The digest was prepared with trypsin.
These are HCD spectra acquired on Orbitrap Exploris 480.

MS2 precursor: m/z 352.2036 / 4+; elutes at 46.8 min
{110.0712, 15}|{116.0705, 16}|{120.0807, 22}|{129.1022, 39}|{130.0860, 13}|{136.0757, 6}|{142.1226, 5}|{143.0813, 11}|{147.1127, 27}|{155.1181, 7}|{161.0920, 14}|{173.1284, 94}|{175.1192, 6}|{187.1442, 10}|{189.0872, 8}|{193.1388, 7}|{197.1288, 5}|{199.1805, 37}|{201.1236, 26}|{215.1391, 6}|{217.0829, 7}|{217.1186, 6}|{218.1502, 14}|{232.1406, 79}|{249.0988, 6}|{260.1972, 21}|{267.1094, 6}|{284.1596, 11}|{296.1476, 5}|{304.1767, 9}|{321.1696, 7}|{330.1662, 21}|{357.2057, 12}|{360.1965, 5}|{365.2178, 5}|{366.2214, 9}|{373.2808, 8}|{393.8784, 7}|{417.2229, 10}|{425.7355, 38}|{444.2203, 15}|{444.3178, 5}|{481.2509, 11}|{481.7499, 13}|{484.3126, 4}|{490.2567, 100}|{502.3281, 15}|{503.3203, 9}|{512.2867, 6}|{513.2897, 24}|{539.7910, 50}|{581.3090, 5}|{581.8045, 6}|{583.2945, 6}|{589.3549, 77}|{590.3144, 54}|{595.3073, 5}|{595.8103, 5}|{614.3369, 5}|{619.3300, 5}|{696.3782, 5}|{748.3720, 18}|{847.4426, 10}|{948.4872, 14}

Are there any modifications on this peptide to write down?
No reportable modification.

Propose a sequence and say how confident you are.
LITVEHIRPDGR
Assignment confidence: confident, 99%
Could also be: none close

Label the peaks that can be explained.
175.1192,y1
232.1406,y2
444.2203,y4
357.2057,y6^2
425.7355,y7^2
284.1596,y7^3
490.2567,y8^2
539.7910,y9^2
360.1965,y9^3
590.3144,y10^2
393.8784,y10^3
583.2945,y5-NH3
696.3782,y6-NH3
417.2229,y7-NH3^2
481.2509,y8-H2O^2
581.3090,y10-H2O^2
581.8045,y10-NH3^2
199.1805,a2
173.1284,int. TV-CO
187.1442,int. IT-CO
197.1288,int. IT-H2O
201.1236,int. TV
215.1391,int. IT
249.0988,int. EH-H2O
267.1094,int. EH
330.1662,int. TVE
110.0712,H immonium
481.7499,y8-H2O^2+i

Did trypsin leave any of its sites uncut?
Missed cleavages: none.

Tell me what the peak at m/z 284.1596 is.
At m/z 284.1596: y7^3, corresponding to the last 7 residues (HIRPDGR), charge 3+.

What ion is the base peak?
m/z 490.2567, ion y8^2, the last 8 residues (EHIRPDGR), charge 2+.